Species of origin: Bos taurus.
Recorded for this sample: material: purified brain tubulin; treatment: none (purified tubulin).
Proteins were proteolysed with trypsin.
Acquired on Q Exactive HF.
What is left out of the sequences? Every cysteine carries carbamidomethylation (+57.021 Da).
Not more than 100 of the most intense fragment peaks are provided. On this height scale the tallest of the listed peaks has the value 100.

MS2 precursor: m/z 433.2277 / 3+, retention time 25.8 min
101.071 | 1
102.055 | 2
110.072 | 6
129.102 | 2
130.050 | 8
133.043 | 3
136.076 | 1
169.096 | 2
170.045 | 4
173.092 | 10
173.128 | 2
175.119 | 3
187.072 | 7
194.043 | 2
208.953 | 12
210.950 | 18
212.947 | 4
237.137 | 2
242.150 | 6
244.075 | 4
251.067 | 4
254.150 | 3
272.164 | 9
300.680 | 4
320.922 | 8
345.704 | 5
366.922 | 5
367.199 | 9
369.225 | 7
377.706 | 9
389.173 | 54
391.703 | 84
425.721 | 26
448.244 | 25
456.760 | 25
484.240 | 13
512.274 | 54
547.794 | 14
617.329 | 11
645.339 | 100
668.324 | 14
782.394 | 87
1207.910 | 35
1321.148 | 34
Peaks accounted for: 645.34 is b5, 782.39 is b6 +H, 391.70 is b6 2+, 448.24 is b7 2+ +L, 512.27 is b8 2+ +Q, 547.79 is b9 2+ +A, 130.05 is y1-NH3, 187.07 is y2-NH3, 242.15 is int(LQ), 101.07 is immonium Q, 102.06 is immonium E, 110.07 is immonium H
ID: M[Oxidation]REIVHLQAGQ, tentative / M[Oxidation]REIVHIQAGQ, tentative